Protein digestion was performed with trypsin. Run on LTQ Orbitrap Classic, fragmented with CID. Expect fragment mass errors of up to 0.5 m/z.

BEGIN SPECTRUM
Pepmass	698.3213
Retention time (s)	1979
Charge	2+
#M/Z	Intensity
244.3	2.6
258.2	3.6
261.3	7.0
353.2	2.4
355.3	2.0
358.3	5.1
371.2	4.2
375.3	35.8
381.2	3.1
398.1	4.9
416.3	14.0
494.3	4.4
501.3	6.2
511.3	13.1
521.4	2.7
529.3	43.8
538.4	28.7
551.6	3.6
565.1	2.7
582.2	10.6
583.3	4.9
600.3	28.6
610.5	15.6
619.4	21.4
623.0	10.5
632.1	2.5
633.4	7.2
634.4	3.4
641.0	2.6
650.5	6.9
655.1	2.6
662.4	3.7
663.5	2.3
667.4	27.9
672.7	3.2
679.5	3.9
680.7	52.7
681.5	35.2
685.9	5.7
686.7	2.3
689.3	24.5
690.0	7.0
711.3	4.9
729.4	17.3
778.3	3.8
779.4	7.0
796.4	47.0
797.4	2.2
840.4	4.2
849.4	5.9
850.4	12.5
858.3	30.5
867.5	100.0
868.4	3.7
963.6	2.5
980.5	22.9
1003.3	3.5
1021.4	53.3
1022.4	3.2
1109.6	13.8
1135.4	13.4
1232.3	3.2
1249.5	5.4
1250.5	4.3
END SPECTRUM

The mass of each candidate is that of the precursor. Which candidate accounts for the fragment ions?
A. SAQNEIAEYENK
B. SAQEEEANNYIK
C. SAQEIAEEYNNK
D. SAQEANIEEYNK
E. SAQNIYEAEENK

Answer: C
Tally of matched b and y ions: 6 for A, 6 for B, 18 for C, 9 for D and 6 for E.

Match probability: 0.99
Ion assignments: 261.3 -> y2 | 358.3 -> y3-NH3 | 375.3 -> y3 | 416.3 -> b4 | 501.3 -> a5 | 511.3 -> b5-H2O | 521.4 -> y4-NH3 | 529.3 -> b5 | 538.4 -> y4 | 582.2 -> b6-H2O | 600.3 -> b6 | 610.5 -> y10-H2O 2+ | 619.4 -> y10 2+ | 667.4 -> y5 | 689.3 -> precursor-H2O 2+ | 711.3 -> b7-H2O | 729.4 -> b7 | 778.3 -> y6-H2O | 779.4 -> y6-NH3 | 796.4 -> y6 | 797.4 -> y6 13C | 840.4 -> b8-H2O | 849.4 -> y7-H2O | 850.4 -> y7-NH3 | 858.3 -> b8 | 867.5 -> y7 | 868.4 -> y7 13C | 963.6 -> y8-NH3 | 980.5 -> y8 | 1021.4 -> b9 | 1022.4 -> b9 13C | 1109.6 -> y9 | 1249.5 -> b11 | 1250.5 -> b11 13C